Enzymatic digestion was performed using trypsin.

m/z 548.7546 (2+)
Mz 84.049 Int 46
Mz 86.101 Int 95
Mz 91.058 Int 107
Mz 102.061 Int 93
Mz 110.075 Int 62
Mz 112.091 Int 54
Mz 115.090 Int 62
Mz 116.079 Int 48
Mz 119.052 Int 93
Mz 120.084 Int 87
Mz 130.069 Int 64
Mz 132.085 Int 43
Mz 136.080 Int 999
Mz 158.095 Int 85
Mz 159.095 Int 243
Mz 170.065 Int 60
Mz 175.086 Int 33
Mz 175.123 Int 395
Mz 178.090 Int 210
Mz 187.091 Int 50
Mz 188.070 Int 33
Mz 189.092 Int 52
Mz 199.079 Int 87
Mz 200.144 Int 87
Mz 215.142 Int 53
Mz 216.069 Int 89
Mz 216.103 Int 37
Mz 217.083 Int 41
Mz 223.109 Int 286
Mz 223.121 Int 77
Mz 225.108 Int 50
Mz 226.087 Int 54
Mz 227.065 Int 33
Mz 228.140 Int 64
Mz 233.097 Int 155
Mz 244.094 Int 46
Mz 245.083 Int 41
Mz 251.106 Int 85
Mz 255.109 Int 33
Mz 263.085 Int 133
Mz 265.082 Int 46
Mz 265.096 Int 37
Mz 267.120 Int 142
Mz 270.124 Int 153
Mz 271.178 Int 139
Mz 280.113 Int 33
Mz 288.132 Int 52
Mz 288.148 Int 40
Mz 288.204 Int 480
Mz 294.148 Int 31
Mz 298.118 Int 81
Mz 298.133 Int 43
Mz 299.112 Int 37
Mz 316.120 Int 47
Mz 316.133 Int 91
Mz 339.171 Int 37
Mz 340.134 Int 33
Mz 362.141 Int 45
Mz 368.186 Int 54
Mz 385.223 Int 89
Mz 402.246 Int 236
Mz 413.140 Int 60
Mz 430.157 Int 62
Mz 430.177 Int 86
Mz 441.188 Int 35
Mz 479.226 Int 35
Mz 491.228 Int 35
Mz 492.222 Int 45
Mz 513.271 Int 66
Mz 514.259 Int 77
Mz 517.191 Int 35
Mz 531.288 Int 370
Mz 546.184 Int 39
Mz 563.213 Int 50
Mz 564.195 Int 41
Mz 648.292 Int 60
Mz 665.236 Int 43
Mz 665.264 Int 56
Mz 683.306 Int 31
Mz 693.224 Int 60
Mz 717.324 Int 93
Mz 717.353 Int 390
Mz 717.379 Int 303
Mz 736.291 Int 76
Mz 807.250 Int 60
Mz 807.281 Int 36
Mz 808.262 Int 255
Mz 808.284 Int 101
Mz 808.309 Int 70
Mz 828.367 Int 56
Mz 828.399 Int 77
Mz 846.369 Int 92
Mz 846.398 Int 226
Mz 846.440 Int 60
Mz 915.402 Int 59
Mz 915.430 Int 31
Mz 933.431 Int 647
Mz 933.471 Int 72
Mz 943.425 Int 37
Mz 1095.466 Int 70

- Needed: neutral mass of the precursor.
  1095.495 Da, where the mass equals 2 times (m/z − 1.00728).

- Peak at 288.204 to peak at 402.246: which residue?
  The gap is 114.042, which matches asparagine (N), residue mass 114.043.

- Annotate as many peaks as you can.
  - 136.080: a1
- 158.095: y1-NH3
- 175.123: y1
- 216.103: int. EN-CO
- 217.083: int. SE
- 223.109: a2
- 226.087: int. EN-H2O
- 233.097: b2-H2O
- 244.094: int. EN
- 251.106: b2
- 271.178: y2-NH3
- 288.132: int. EW-CO
- 288.204: y2
- 298.118: int. EW-H2O
- 316.133: int. EW
- 362.141: b3-H2O
- 385.223: y3-NH3
- 402.246: y3
- 430.177: int. WEN
- 513.271: y4-H2O
- 514.259: y4-NH3
- 531.288: y4
- 717.379: y5
- 828.399: y6-H2O
- 846.398: y6
- 915.430: y7-H2O
- 933.431: y7

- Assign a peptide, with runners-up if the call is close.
  1. YSEWENLR	0.99

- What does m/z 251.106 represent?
  m/z 251.106 represents b2, namely the first 2 residues (YS), charge 1+.

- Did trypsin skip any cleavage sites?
  There are none.

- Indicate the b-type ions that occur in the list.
  b2.